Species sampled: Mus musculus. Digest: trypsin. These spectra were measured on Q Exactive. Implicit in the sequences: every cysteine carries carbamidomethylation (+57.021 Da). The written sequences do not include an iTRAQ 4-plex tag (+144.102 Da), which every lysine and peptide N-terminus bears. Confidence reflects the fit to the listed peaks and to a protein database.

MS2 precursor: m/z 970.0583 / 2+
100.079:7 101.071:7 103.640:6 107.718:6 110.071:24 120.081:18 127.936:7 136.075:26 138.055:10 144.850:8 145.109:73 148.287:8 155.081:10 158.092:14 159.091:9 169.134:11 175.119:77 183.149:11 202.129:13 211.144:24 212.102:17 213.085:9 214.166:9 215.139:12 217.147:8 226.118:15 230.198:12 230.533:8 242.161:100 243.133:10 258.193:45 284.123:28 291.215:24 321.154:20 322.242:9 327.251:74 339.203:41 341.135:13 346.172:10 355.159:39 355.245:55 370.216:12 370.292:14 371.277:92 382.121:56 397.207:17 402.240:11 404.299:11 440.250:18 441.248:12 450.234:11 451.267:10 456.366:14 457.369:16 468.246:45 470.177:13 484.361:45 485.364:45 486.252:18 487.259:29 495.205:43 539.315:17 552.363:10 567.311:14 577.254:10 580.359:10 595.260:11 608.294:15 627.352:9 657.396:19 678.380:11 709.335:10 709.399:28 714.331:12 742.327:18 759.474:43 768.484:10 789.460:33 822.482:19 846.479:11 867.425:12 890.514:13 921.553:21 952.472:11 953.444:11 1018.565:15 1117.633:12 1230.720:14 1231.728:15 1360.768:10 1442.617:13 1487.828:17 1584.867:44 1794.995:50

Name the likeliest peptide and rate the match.
PLPGAELVQTPLQLYR
ID confidence: 99%

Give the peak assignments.
242.161 b1+, 175.119 y1+, 327.251 a2+, 145.109 whole tag, 355.245 b2+, 468.246 int PGAEL, 1584.867 y14+, 339.203 int PLQ, 355.159 int PGAE, 789.460 y6+, 709.399 b6+, 136.075 imm(Y), 921.553 b8+, 321.154 y2-NH3+, 822.482 b7+, 440.250 int QTPL, 1487.828 y13+, 226.118 int PGA, 1231.728 y10+ iso1, 1018.565 y8+, 567.311 int PGAELV, 1230.720 y10+, 158.092 y1-NH3+, 890.514 y7+, 1117.633 y9+, 580.359 b5+, 552.363 a5+, 451.267 y3+, 214.166 a1+, 101.071 imm(Q)

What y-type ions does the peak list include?
y1, y3, y6, y7, y8, y9, y10, y13 and y14.

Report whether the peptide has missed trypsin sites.
None.

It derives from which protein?
LYR motif-containing protein 9 (Lyrm9, Q3UN90), residues 3 to 18.